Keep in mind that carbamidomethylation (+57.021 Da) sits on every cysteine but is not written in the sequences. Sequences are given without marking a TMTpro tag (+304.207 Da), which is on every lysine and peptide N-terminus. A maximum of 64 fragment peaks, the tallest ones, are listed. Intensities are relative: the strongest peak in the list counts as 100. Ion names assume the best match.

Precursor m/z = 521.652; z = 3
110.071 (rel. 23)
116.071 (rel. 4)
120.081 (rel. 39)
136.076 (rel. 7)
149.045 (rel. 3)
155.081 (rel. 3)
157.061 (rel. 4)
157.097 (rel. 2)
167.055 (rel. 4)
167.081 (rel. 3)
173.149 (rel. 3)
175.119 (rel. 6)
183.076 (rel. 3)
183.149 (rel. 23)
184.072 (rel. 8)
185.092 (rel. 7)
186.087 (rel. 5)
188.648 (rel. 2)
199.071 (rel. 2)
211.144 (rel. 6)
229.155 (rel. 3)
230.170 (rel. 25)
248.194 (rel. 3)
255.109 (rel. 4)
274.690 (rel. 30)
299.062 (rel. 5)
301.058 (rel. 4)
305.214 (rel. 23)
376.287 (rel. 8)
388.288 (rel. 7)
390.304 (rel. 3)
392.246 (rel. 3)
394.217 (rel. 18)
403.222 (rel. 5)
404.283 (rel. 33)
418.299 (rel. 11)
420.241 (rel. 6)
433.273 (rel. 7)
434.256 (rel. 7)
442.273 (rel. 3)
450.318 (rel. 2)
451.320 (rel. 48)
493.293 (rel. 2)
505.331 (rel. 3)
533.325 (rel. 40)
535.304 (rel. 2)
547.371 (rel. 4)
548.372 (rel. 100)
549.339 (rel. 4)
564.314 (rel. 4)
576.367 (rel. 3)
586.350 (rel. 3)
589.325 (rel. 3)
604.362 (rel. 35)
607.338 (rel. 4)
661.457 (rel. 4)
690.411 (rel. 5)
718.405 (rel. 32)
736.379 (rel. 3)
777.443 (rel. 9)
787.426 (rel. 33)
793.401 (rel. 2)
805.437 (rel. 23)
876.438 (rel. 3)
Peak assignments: 451.320 (y1+) | 548.372 (y2+) | 274.690 (y2++) | 661.457 (y3+) | 404.283 (b1+) | 533.325 (b2+) | 604.362 (b3+) | 718.405 (b4+) | 805.437 (b5+) | 586.350 (b3-H2O+) | 787.426 (b5-H2O+) | 376.287 (a1+) | 505.331 (a2+) | 576.367 (a3+) | 690.411 (a4+) | 777.443 (a5+) | 157.097 (int(SP-CO)) | 167.081 (int(SP-H2O)) | 183.149 (int(PL-CO)) | 185.092 (int(SP)) | 186.087 (int(AN)) | 211.144 (int(PL)) | 305.214 (intact tag)
Top hit: VEANSPLPK, probability 0.99
Elemental formula: C58[13C]14H121N13[15N]4O20 | Bonds covered: 8 of 8 | From protein: Syncoilin (SYNC, Q9H7C4) | Location: 22-30 | Protein's organism: Homo sapiens | Measured neutral mass: 1561.934 Da

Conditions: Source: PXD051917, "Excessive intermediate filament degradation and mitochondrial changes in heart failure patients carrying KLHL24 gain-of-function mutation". The sample material stems from Homo sapiens. Peptides were produced with trypsin as the protease. Peptides were fragmented with HCD and the spectra were recorded on Orbitrap Exploris 480.